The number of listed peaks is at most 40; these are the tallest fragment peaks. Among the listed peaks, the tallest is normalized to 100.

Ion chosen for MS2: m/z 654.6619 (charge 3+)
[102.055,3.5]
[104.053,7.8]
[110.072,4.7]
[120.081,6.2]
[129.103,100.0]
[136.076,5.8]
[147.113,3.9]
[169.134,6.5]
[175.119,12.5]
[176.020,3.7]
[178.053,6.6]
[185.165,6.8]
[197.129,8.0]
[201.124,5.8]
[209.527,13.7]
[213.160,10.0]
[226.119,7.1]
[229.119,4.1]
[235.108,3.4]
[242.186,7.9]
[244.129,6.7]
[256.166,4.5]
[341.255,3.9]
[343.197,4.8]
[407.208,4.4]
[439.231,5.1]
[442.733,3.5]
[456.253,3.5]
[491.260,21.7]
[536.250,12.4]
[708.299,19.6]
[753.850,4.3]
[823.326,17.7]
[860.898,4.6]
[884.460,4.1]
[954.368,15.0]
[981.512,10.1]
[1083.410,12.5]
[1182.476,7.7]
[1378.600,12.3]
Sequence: IKVDKPVVEMDGDEMTR - confident
PTMs: none
Formula: C82H140N22O29S2
Precursor error: +2.1 ppm
Matched intensity: 37%
Bond coverage: 12 of 16
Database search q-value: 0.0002
Precursor neutral mass: 1960.964 Da
Order taken from the database: I1-K2, P6-V7, G12-D13, M15-T16
Assigned peaks:
mz,ion
175.12,y1
407.21,y3
536.25,y4
708.30,y6
823.33,y7
954.37,y8
1083.41,y9
1182.48,y10
1378.60,y12
753.85,y13++
860.90,y15++
242.19,b2
341.26,b3
343.20,KVD internal
102.06,imm E
104.05,imm M

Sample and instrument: The sample was obtained from Macrostomum lignano. Experimental condition: strain: DV1; material: tail tissue; extract: deglycosylated. The proteins had been digested by trypsin. Fragmentation was carried out by HCD, with Q Exactive as the instrument.